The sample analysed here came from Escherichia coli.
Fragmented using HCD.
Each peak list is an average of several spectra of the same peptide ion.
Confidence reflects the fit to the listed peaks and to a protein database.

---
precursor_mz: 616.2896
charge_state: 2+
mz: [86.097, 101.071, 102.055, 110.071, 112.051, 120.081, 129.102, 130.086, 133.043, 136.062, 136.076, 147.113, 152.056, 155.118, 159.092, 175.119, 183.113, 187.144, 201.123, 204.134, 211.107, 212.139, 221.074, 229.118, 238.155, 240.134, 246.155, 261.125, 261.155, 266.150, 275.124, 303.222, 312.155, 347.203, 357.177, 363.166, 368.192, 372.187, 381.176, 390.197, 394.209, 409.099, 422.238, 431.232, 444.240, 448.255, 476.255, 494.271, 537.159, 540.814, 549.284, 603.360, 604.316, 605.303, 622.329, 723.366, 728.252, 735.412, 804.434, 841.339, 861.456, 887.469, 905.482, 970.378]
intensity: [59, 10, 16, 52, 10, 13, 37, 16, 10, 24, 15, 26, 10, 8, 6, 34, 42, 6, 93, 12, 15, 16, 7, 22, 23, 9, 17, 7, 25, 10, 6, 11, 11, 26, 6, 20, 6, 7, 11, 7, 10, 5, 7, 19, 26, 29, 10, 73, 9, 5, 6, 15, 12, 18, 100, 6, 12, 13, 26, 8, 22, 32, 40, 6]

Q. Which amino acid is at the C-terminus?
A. Arginine (R)

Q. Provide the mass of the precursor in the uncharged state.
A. It is 1230.565 Da, since (m/z − 1.00728) × 2 gives that value.

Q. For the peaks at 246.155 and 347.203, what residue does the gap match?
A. The match is threonine (T): gap 101.048, residue mass 101.048.

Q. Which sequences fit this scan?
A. {"EVTS[+79.9663]IQFTAR": 0.90, "EVT[+79.9663]SIQFTAR": 0.05}
The doubt is over which residue is modified.

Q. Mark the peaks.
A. 622.33 y(5), 201.12 a(2), 494.27 y(4), 86.10 imm. L/I, 905.48 y(8)-H3PO4, 175.12 y(1), 347.20 y(3), 804.43 y(7)-H3PO4, 229.12 b(2), 605.30 y(5)-NH3, 246.16 y(2), 102.06 a(1), 211.11 b(2)-H2O, 120.08 imm. F, 735.41 y(6), 604.32 y(5)-H2O, 312.16 b(3)-H2O, 476.26 y(4)-H2O, 101.07 imm. Q

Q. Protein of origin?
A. Protein GnsB (gnsB, P77695), residues 32 to 41.